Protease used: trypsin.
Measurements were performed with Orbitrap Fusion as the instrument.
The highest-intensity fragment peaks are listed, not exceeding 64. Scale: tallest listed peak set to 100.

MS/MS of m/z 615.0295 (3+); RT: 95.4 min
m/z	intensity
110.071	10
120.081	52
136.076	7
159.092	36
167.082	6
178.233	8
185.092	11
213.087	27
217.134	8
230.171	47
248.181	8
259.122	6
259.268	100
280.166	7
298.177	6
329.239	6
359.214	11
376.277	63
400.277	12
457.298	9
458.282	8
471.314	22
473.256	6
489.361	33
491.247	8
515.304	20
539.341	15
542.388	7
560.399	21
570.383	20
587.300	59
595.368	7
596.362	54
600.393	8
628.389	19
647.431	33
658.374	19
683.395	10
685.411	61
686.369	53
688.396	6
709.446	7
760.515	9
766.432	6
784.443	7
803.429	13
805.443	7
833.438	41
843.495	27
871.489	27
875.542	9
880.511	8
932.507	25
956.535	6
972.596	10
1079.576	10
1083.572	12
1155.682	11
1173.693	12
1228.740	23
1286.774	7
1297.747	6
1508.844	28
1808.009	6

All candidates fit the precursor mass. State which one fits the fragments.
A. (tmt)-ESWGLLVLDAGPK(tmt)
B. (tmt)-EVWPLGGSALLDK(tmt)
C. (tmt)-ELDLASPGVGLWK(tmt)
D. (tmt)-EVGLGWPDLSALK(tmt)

(tmt)-EVGLGWPDLSALK(tmt), candidate D. b and y ions with a match: 2 for A, 4 for B, 2 for C and 14 for D.

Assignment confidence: near certain, 99%
Peak annotations: 159.092: W immonium | 230.171: cleaved tag | 359.214: b1 | 376.277: y1 | 458.282: b2 | 489.361: y2 | 515.304: b3 | 542.388: y3-18 | 560.399: y3 | 600.393: a4 | 628.389: b4 | 647.431: y4 | 685.411: b5 | 760.515: y5 | 843.495: a6 | 871.489: b6 | 875.542: y6 | 972.596: y7 | 1083.572: b8
Further peaks fit a co-eluting peptide: (tmt)-GDANVFVFPSLEAGNIGYK(tmt), 4+, precursor 614.84. Ions: 473.256: b3 | 539.341: y2 | 587.300: b4 | 596.362: y3 | 686.369: b5 | 709.446: y4 | 833.438: b6 | 880.511: y6 | 932.507: b7 | 1079.576: b8